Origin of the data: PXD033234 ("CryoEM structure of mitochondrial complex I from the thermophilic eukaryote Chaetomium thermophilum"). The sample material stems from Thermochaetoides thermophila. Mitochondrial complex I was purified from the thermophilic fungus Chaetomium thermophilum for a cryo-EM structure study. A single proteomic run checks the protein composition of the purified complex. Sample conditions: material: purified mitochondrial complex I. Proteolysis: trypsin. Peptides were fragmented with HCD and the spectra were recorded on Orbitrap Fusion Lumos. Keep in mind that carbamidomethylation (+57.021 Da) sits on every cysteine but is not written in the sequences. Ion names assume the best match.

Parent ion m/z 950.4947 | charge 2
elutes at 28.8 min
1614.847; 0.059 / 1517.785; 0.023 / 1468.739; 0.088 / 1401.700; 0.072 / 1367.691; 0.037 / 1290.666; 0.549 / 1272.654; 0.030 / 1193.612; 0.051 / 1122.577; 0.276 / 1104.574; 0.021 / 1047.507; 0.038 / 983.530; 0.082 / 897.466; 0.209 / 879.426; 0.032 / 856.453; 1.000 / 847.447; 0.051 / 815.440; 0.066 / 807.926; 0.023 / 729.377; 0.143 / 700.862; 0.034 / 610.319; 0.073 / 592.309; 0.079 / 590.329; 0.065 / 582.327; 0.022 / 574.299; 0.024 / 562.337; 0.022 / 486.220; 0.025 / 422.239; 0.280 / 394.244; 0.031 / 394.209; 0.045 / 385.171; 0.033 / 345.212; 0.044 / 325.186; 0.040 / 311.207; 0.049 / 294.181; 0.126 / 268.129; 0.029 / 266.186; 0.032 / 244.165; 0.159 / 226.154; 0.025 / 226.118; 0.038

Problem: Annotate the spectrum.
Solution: 244.17: y2 +PK; 345.21: y3 +T; 729.38: y7; 897.47: y9 +PA; 1122.58: y11 +PQ; 1193.61: y12 +A; 1290.67: y13 +P; 1517.79: y15 +VQ; 1614.85: y16 +P; 807.93: y16++; 856.45: y17++ +P; 610.32: b6; 226.15: y2-H2O; 1104.57: y11-H2O; 1272.65: y13-H2O; 1401.70: y14-NH3; 700.86: y14-H2O++; 847.45: y17-H2O++; 268.13: b3-H2O; 592.31: b6-H2O; 582.33: a6; 226.12: internal QP; 294.18: internal PPV; 325.19: internal PVQ; 385.17: internal PSAE; 394.21: internal QPAP; 422.24: internal PPVQ; 486.22: internal PSAET; 590.33: internal PPVQPA

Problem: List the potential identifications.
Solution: STPPVQPAPQPAPSAETPK, probability 99%

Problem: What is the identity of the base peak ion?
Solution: m/z 856.453, ion y17++, the last 17 residues (PPVQPAPQPAPSAETPK), charge 2+.

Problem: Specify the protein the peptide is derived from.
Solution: Putative exocyst complex component sec3 protein (CTHT_0043330, G0S8T7, Chaetomium thermophilum), residues 442 to 460.

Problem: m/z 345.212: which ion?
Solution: The peak at m/z 345.212 is the ion y3, which here means the last 3 residues (TPK), charge 1+.